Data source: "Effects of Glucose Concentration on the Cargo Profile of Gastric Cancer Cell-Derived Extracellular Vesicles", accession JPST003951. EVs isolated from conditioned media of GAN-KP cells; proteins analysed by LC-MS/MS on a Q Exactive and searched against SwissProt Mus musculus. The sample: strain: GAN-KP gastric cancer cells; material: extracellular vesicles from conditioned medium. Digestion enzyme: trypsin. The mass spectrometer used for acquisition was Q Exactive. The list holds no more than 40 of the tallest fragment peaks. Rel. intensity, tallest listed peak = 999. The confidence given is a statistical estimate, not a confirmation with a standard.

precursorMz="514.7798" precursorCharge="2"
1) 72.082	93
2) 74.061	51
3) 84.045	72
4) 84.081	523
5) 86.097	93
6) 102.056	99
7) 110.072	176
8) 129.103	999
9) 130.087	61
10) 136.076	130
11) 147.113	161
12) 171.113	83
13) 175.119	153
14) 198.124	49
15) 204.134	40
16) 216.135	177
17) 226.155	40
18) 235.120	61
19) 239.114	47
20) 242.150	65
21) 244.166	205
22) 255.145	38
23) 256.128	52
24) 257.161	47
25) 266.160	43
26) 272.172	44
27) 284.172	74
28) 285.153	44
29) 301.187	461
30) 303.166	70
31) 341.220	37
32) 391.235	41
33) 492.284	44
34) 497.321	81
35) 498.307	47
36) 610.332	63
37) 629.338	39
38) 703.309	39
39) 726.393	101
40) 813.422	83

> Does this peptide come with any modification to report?
None to report.

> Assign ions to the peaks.
y1+ +K (147.113); y2+ +P (244.166); y3+ +F (391.235); y4+ +T (492.284); y5+ +H (629.338); y6+ +P (726.393); y7+ +S (813.422); b2+ +SK (216.135); b3+ +S (303.166); y1-H2O+ (129.103); y1-NH3+ (130.087); y2-H2O+ (226.155); b2-H2O+ (198.124); b3-H2O+ (285.153); Imm-T (74.061); Imm-K-NH3 (84.081); Imm-H (110.072)

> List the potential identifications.
SKSPHTFPK (99%)

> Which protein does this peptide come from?
Polypeptide N-acetylgalactosaminyltransferase 3 (Galnt3, P70419), residues 419 to 427.

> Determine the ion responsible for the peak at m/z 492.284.
That's y4+ at m/z 492.284, in other words the last 4 residues (TFPK), charge 1+.